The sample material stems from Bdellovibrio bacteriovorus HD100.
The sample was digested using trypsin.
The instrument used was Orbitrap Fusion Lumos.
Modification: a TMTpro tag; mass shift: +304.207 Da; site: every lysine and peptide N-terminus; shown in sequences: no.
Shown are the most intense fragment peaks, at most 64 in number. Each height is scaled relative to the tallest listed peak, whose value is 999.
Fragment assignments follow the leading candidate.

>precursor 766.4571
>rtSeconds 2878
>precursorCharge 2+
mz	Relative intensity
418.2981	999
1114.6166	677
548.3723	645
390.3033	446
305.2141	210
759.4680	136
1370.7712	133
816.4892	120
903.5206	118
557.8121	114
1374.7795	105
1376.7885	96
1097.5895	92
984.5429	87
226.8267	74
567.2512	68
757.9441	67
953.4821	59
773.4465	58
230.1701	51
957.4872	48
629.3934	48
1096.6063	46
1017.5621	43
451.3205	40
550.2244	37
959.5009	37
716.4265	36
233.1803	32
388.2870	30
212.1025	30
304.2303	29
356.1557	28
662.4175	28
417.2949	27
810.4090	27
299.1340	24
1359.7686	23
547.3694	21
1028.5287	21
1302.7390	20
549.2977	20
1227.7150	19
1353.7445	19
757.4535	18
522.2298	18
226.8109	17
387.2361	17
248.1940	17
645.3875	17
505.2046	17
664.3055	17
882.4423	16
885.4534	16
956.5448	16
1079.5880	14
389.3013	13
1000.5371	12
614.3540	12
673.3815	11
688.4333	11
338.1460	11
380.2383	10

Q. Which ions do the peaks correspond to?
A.
int(PN): 212.10
int(PNS): 299.13
tag ion: 305.21
int(PNSG): 356.16
y4^2+: 380.24
a1: 390.30
b1: 418.30
y1: 451.32
y2: 548.37
y8-NH3^2+: 549.30
y8^2+: 557.81
int(PNSGPN): 567.25
b3: 629.39
y3-NH3: 645.39
y3: 662.42
a4: 688.43
b4: 716.43
p-H2O^2+: 757.45
p-NH3^2+: 757.94
y4: 759.47
b5: 773.45
y5: 816.49
y6: 903.52
a7: 956.54
b7: 984.54
y7-NH3: 1000.54
y7: 1017.56
y8-H2O: 1096.61
y8-NH3: 1097.59
y8: 1114.62

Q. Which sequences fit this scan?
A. IPNSGPNPK (prob. 99%)